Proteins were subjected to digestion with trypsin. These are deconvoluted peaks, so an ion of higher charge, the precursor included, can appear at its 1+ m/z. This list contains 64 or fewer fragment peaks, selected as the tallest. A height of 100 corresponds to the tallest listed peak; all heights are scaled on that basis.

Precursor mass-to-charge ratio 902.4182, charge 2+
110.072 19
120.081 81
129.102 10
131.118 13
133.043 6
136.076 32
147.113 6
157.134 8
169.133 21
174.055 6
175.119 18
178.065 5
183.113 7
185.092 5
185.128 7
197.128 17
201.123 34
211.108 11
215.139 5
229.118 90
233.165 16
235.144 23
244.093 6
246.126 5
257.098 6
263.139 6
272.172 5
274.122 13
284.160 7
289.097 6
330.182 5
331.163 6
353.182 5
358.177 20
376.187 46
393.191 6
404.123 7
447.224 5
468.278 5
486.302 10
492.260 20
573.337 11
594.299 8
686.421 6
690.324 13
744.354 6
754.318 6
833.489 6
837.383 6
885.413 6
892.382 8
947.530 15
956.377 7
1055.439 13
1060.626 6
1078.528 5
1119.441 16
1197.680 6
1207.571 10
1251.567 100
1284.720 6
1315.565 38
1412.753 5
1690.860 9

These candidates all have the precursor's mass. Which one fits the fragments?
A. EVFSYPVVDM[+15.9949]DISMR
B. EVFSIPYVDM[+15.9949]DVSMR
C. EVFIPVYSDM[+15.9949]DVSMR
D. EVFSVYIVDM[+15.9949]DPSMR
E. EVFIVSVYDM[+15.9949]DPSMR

Choose C, EVFIPVYSDM[+15.9949]DVSMR.

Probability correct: 99%
Ions assigned: 1251.567 = y11-CH4SO | 229.118 = b2 | 120.081 = imm F | 376.187 = b3 | 1315.565 = y11 | 201.123 = a2 | 136.076 = imm Y | 235.144 = internal VY-CO | 169.133 = internal PV-CO | 358.177 = b3-H2O | 492.260 = y4 | 175.119 = y1 | 197.128 = internal PV | 1119.441 = y9 | 1055.439 = y9-CH4SO | 690.324 = y6-CH4SO | 211.108 = b2-H2O | 892.382 = y8-CH4SO | 956.377 = y8 | 263.139 = internal VY | 754.318 = y6 | 393.191 = y3 | 447.224 = internal PVYS